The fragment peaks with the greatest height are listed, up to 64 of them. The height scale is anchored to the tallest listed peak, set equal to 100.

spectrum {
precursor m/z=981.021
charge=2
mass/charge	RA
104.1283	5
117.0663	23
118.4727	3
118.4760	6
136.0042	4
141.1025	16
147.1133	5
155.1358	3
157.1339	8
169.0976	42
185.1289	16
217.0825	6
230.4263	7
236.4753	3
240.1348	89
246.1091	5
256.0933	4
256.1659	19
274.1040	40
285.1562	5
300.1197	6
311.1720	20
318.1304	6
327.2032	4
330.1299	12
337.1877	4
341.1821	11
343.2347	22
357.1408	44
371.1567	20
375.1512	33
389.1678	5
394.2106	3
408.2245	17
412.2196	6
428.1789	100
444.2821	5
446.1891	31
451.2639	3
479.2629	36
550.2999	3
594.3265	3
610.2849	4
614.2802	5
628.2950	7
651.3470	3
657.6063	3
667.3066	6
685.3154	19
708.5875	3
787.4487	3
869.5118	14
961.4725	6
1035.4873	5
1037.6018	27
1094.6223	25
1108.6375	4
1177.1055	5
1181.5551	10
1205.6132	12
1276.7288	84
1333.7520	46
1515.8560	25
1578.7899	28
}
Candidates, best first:
* (cam)-SETAPAAPAAPAPAEKTPVK (toss-up, 40%)
* SE(cam)TAPAAPAAPAPAEKTPVK (long shot, 35%)
Ions assigned, assuming the first:
117.0663,a1
141.1025,internal AP-28
147.1133,y1
169.0976,internal AP
240.1348,internal APA
246.1091,a2
256.0933,b2-18
274.1040,b2
311.1720,internal APAA
327.2032,internal KTP
337.1877,internal PAAP
341.1821,internal TAPA
343.2347,y3
357.1408,b3-18
375.1512,b3
408.2245,internal PAAPA
428.1789,b4-18
444.2821,y4
446.1891,b4
479.2629,internal PAAPAA
594.3265,internal PAPAEK
614.2802,b6
667.3066,b7-18
685.3154,b7
869.5118,y8
1037.6018,y10
1108.6375,y11
1276.7288,y13
1515.8560,y16

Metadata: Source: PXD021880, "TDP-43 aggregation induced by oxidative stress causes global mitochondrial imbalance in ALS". The analysed material came from Mus musculus. Tryptic digests of cells analysed on EASY-nLC 1000 coupled to Q Exactive HF, positive nanoESI, data-dependent top-20 HCD, MS1 120000 resolution, m/z 300-1800; searched with MaxQuant/Andromeda. The peptides come from proteins digested with trypsin. For these measurements the instrument was Q Exactive HF. Fragment peaks have been charge-reduced to 1+ wherever their charge could be determined.